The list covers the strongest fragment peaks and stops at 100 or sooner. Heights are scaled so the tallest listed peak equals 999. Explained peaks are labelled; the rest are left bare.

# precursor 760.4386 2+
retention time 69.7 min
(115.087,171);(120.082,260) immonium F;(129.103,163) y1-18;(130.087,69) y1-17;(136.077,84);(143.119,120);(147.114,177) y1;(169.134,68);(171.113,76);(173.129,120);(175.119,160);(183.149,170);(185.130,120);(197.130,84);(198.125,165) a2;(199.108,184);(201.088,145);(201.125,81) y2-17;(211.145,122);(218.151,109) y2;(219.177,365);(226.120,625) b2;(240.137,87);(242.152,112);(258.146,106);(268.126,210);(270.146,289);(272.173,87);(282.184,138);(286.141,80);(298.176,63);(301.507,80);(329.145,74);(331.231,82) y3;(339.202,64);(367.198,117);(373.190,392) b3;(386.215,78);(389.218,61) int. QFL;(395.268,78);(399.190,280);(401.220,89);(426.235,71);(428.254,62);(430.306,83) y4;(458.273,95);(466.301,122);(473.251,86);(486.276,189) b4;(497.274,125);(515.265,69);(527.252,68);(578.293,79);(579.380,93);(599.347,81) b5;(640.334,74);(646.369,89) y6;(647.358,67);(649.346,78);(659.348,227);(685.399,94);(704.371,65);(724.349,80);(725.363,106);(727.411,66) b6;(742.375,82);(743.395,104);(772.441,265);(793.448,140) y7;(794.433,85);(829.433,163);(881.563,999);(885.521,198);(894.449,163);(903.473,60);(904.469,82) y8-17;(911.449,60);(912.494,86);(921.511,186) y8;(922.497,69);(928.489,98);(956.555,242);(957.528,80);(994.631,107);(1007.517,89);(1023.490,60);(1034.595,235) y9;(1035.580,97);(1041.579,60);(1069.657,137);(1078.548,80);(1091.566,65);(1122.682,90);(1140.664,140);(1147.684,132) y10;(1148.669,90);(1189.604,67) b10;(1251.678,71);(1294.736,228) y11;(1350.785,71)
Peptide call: PQFLLQFSEVLAK (0.99)
Chemical formula: C73H114N16O19; Theoretical neutral mass: 1518.8446 Da; Precursor error: +11.9 ppm; Matched intensity: 28%; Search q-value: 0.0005; Protein match: Proline dehydrogenase 1, mitochondrial (PRODH, O43272); Protein positions: 241-253; Organism: Homo sapiens; Stretches of unproven order: P1-Q2, S8-E9

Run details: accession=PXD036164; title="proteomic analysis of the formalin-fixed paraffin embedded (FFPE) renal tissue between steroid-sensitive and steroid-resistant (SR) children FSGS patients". The sample was sourced from Homo sapiens. Conditions of this sample: material: kidney biopsy, formalin-fixed paraffin-embedded; clinical group: focal segmental glomerulosclerosis (children). The digest was prepared with trypsin. Instrument and fragmentation method: Q Exactive HF, HCD.